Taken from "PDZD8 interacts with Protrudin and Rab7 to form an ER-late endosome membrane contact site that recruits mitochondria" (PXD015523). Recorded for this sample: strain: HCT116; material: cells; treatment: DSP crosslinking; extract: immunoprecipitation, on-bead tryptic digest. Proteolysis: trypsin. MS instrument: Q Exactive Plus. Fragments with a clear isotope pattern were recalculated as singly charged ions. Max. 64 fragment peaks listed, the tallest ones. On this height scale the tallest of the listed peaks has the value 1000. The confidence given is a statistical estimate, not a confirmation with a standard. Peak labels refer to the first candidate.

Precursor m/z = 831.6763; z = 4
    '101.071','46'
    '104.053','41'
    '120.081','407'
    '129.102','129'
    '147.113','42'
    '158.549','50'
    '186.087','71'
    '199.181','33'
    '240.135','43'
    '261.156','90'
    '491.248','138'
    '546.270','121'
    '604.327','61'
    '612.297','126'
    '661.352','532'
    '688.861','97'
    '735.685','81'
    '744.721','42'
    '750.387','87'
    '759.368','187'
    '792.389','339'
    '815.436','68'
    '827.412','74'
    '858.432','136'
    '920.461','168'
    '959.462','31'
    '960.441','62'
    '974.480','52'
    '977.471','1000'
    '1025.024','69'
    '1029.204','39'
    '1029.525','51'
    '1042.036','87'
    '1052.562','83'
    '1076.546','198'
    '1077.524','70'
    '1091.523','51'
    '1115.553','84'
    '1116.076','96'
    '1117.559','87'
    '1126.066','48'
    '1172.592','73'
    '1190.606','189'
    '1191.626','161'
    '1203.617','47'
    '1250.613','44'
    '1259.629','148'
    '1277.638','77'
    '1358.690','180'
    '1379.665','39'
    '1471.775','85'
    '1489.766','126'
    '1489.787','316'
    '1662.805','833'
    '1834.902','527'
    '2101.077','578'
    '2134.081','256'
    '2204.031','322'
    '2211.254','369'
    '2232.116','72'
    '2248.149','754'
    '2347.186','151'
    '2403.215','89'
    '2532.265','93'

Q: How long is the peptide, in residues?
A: 29 residues long.

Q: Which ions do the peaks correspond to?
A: y1 +K (147.113), y2 +N (261.156), y4 +TE (491.248), y5 +L (604.327), y6 +G (661.352), y7 +M (792.389), y8 +Q (920.461), y9 +G (977.471), y10 +V (1076.546), y11++ +F (612.297), y16 (1834.902), y17++ +L (974.480), y19 +SV (2134.081), b9 (1091.523), b9++ (546.270), b10 +V (1190.606), b11 +S (1277.638), b12++ +V (688.861), b13 +L (1489.787), b18 (2101.077), b19 +F (2248.149), b20 +V (2347.186), b22 +GQ (2532.265), y1-H2O (129.102), y9-H2O (959.462), y9-NH3 (960.441), b2-H2O (240.135), b7-H2O (815.436), b10-H2O (1172.592), b11-H2O (1259.629), b12-H2O (1358.690), b13-H2O (1471.775), b18-H2O++ (1042.036), b19-H2O++ (1115.553), b19-NH3++ (1116.076), parent-NH3++++ (827.412), internal GQ (186.087), internal PKEEQF (759.368), Imm-Q (101.071), Imm-M (104.053), Imm-F (120.081)

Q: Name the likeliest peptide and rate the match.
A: EKEPHLVEEVSVLPKEEQFVGQMGLTENK
Chance of being right: 99%

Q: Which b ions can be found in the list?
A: b9, b10, b11, b12, b13, b18, b19, b20 and b22.